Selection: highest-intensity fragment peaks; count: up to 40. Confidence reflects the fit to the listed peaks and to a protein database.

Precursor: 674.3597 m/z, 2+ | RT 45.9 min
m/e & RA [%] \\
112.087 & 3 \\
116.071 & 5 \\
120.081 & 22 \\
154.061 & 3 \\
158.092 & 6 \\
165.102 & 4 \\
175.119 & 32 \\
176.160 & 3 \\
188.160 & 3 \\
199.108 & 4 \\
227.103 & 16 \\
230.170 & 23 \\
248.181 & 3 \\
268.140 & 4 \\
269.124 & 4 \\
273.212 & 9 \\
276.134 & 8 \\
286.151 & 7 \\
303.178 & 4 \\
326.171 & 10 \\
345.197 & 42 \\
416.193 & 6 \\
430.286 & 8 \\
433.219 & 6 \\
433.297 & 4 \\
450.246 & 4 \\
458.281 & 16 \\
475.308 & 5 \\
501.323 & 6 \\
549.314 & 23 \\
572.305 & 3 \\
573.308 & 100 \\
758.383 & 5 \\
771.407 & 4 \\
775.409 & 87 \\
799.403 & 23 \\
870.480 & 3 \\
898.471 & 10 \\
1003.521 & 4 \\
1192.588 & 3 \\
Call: [+229.1629]-DLDPEVFQR
Estimated confidence: very high
Modifications: a TMT 6/10/11-plex tag on the N-terminus
Elemental formula: C57[13C]4H95N14[15N]O19
Monoisotopic mass: 1346.7033 Da
Error: +1.1 ppm
Matched intensity: 88%
Source protein: E3 ubiquitin-protein ligase UBR4 (Ubr4, A2AN08)
Position in protein: 2562-2570
Organism: Mus musculus
Peak annotations: {"immonium R-NH3": 112.087, "immonium F": 120.081, "y1-NH3": 158.092, "y1": 175.119, "internal PE-CO": 199.108, "internal PE": 227.103, "intact tag": 230.170, "internal FQ": 276.134, "y2-NH3": 286.151, "y2": 303.178, "internal LDP": 326.171, "b1": 345.197, "a2": 430.286, "y3-NH3": 433.219, "y3": 450.246, "b2": 458.281, "y4": 549.314, "b3": 573.308, "y6-NH3": 758.383, "a5": 771.407, "y6": 775.409, "b5": 799.403, "a6": 870.480, "b6": 898.471, "y8": 1003.521}

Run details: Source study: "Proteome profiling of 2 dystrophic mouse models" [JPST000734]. The specimen is from Mus musculus. Proteins were proteolysed with trypsin. Acquired on Q Exactive with HCD.